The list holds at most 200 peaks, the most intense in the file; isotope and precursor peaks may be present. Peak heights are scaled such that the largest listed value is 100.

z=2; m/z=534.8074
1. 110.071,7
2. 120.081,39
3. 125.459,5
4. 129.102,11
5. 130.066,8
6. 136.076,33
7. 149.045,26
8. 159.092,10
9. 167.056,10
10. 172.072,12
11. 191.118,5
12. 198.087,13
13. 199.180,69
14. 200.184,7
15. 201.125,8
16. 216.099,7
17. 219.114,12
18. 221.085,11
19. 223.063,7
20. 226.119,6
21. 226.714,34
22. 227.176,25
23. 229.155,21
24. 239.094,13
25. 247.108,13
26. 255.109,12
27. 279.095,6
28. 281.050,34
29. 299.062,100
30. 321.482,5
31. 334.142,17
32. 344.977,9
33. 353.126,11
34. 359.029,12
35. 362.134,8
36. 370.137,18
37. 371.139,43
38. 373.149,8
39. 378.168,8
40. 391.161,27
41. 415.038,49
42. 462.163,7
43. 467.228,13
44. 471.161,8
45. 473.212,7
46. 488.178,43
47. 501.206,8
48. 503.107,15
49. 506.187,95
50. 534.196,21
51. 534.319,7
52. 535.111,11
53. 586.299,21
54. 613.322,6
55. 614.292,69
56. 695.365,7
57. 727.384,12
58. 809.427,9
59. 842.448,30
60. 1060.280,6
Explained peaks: 229.16 (y2 +PL); 695.37 (y6); 842.45 (y7 +F); 227.18 (b2 +II); 727.38 (b6); 199.18 (a2); 110.07 (imm. H); 120.08 (imm. F); 200.18 (a2 isotope)
Peptide: IIFSEHLPL (confidence 55%)
Precursor neutral mass: 1067.600 Da

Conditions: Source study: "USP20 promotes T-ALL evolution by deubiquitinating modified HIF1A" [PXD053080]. Taxonomy: Homo sapiens. Sample details: material: cell lysate immunoprecipitate; genotype: USP20-Flag overexpression; treatment: anti-Flag (USP20-Flag) pull-down. Peptides were generated by digestion with trypsin. Acquisition was done on Orbitrap Exploris 480. Fragment peaks have been charge-reduced to 1+ wherever their charge could be determined.